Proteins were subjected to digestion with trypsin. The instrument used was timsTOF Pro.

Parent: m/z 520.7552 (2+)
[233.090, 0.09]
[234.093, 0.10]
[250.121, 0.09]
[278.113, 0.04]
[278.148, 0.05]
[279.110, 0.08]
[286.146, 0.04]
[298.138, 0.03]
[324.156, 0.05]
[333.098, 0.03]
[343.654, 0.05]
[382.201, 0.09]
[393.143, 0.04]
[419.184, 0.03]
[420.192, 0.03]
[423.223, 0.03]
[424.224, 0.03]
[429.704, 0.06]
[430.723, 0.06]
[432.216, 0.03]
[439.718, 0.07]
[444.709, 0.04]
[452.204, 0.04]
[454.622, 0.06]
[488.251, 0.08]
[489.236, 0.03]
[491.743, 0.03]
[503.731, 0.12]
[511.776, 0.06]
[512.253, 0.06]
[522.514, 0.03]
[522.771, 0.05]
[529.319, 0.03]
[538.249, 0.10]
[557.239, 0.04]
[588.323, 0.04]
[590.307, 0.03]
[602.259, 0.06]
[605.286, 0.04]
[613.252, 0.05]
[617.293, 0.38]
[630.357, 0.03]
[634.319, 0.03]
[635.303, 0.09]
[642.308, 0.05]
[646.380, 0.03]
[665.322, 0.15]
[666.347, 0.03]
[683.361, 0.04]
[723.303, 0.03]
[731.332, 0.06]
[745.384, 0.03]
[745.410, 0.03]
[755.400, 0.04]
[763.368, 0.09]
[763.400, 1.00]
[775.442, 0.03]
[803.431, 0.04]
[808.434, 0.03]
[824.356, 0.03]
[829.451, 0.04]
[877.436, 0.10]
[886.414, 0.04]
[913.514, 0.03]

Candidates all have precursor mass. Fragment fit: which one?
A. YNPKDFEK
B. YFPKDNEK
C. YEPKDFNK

A
In terms of matched b and y ions, the counts are 7 for A, 1 for B and 1 for C.

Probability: 99%
Annotation: 763.400 (y6), 617.293 (int(PKDFE)), 877.436 (y7), 538.249 (y4), 382.201 (y6 2+), 250.121 (a2), 488.251 (int(PKDF)), 278.113 (b2), 666.347 (y5), 423.223 (y3), 745.384 (y6-H2O)